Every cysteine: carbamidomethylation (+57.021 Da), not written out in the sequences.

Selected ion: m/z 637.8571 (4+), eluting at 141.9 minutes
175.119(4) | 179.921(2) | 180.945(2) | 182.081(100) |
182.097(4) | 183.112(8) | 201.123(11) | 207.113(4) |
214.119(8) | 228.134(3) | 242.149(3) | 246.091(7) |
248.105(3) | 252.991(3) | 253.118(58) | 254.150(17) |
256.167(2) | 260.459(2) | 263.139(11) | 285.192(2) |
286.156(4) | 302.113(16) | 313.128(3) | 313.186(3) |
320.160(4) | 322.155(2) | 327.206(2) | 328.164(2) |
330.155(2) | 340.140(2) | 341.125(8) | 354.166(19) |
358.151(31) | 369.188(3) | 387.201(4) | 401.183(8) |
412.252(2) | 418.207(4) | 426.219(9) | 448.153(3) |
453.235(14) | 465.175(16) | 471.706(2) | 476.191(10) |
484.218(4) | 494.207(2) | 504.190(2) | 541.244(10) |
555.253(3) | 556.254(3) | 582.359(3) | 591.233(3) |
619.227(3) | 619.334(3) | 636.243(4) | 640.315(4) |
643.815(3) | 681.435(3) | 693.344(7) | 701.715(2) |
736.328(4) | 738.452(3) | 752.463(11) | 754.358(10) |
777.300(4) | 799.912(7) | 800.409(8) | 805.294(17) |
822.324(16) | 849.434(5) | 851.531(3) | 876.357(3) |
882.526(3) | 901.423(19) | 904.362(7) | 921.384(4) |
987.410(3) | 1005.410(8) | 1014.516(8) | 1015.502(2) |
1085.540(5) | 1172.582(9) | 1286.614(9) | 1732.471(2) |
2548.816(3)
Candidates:
* LAGLGLGVAVVGGVVNSALFNVDGGHR (0.99)
Theoretical neutral mass: 2547.3922 Da; Bonds covered: 18 of 26; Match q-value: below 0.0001; From protein: Prohibitin (NEMVEDRAFT_v1g177481, A7RG85); Residues: 9-35; Protein's organism: Nematostella vectensis; Measured neutral mass: 2547.399 Da; Order not shown by the fragments: L1-G3, L4-G5, L6-G7, G12-V14, G24-H26
Interpreted peaks: {"175.119": "y1", "214.119": "int VGG", "228.134": "int GLG", "242.149": "b3", "256.167": "int VVG", "313.186": "int VVN", "412.252": "b5", "426.219": "y4", "541.244": "y5", "582.359": "b7", "640.315": "y6", "643.815": "y12(2+)", "681.435": "b8", "693.344": "y13(2+)", "752.463": "b9", "754.358": "y7", "799.912": "y16(2+)", "800.409": "y16(2+) iso1", "849.434": "y17(2+)", "851.531": "b10", "901.423": "y8", "1014.516": "y9", "1085.540": "y10", "1172.582": "y11", "1286.614": "y12"}

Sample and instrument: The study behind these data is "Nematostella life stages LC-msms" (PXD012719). The sample derives from Nematostella vectensis. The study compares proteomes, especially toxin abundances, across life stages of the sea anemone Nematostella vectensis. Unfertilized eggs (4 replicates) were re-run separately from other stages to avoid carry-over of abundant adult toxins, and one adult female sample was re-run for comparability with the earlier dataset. Protease for the digest: trypsin. Instrument and fragmentation method: Q Exactive, HCD.